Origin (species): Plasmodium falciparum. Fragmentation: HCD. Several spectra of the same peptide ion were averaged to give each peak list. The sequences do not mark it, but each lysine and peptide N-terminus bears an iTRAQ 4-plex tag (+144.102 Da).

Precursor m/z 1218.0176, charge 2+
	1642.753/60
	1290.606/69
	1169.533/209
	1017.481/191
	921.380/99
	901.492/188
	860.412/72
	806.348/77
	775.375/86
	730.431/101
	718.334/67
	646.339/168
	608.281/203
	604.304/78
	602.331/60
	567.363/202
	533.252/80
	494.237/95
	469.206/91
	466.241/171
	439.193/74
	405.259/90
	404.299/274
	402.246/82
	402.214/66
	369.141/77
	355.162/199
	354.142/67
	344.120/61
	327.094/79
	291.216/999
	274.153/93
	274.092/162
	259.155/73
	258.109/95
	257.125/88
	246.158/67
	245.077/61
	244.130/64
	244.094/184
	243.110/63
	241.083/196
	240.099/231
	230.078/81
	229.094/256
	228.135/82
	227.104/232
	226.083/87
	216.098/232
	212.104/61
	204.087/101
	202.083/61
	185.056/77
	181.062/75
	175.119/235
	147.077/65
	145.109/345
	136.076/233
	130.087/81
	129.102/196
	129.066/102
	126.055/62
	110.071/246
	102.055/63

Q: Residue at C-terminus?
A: K = lysine.

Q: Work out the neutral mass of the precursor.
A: (m/z − 1.00728) × 2 = 2434.021 Da.

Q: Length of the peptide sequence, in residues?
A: The peptide has 18 residues.

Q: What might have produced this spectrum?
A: EGYNS[+79.9663]EDNDNTAGNYYLK, firm

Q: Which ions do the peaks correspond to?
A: 291.216 = y1 | 404.299 = y2 | 567.363 = y3 | 730.431 = y4 | 901.492 = y6 | 274.153 = b1 | 494.237 = b3 | 608.281 = b4 | 1642.753 = y13-H2O | 806.348 = b6-H3PO4 | 921.380 = b7-H3PO4 | 246.158 = a1 | 466.241 = a3 | 243.110 = int. AGN | 344.120 = int. NDN | 102.055 = E immonium | 136.076 = Y immonium | 145.109 = cleaved tag